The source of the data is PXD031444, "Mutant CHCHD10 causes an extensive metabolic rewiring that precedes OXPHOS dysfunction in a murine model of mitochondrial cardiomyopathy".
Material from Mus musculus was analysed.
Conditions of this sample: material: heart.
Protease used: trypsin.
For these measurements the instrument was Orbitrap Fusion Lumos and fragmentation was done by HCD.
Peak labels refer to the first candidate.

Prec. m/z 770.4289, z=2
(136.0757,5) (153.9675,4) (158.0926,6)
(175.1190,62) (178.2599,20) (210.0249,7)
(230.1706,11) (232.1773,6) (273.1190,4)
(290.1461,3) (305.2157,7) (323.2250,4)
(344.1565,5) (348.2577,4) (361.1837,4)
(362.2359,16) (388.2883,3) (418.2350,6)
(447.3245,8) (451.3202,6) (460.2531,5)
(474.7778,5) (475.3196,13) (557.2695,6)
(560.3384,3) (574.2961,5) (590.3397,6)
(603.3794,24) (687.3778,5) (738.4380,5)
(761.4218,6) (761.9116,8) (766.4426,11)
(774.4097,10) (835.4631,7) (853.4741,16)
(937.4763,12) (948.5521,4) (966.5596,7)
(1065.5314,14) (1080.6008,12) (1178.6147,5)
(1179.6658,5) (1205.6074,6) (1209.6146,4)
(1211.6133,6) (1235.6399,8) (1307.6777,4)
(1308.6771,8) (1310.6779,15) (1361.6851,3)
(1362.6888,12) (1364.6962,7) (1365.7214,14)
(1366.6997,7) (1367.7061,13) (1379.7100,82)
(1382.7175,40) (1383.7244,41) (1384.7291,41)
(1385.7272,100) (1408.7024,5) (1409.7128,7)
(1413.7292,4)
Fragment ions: 175.12 y1 +R, 290.15 y2 +D, 361.18 y3 +A, 460.25 y4 +V, 574.30 y5 +N, 687.38 y6 +L, 774.41 y7 +S, 937.48 y8 +Y, 1065.53 y9 +Q, 1178.61 y10 +I, 362.24 b1 +(+304.21)-G, 475.32 b2 +I, 603.38 b3 +Q, 766.44 b4 +Y, 853.47 b5 +S, 966.56 b6 +L, 1080.60 b7 +N, 1179.67 b8 +V, 1365.72 b10 +AD, 158.09 y1-NH3, 273.12 y2-NH3, 344.16 y3-NH3, 557.27 y5-NH3, 835.46 b5-H2O, 948.55 b6-H2O, 447.32 a2, 761.42 precursor-H2O++, 761.91 precursor-NH3++, 136.08 immonium Y, 305.22 tag ion
Assignment: (+304.21)-GIQYSLNVADR
Reliability: 99%
Monoisotopic mass: 1538.8377 Da
Protein's organism: Mus musculus
Precursor neutral mass: 1538.843 Da
Order taken from the database: none